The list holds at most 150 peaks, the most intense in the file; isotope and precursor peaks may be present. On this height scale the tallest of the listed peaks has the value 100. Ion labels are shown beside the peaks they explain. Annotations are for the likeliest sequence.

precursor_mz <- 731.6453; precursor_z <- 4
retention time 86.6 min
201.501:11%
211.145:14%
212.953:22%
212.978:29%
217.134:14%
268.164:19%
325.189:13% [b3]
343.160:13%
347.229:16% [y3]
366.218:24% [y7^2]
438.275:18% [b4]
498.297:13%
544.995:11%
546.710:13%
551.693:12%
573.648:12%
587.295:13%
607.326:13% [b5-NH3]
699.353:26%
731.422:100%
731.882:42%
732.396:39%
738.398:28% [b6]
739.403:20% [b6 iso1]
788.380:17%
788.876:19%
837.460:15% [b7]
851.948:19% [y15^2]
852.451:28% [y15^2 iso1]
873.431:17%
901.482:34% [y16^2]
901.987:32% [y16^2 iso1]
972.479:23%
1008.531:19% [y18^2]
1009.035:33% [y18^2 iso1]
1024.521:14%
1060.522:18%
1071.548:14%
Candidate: NPILWNVADVVIRFPEDDVPSTVLSK
Confidence: 0.90
Elemental formula: C134H211N33O40
Monoisotopic mass: 2922.5491 Da
Precursor error: +1.0 ppm
Matched intensity: 37%
Bonds covered: 9 of 25
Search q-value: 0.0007
Protein match: Dolichyl-diphosphooligosaccharide--protein glycosyltransferase subunit 2 (RPN2, Q3SZI6)
Protein positions: 492-517
Measured neutral mass: 2922.552 Da
Order not shown by the fragments: N1-I3, W5-N6, D9-V10, I12-V19, P20-V23, L24-K26

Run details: Derived from Bos taurus. Experimental condition: strain: German Holstein; material: kidney cortex and medulla; medium: total mixed ration, 15% crude protein. The peptides result from digestion with trypsin. Spectra from Q Exactive HF.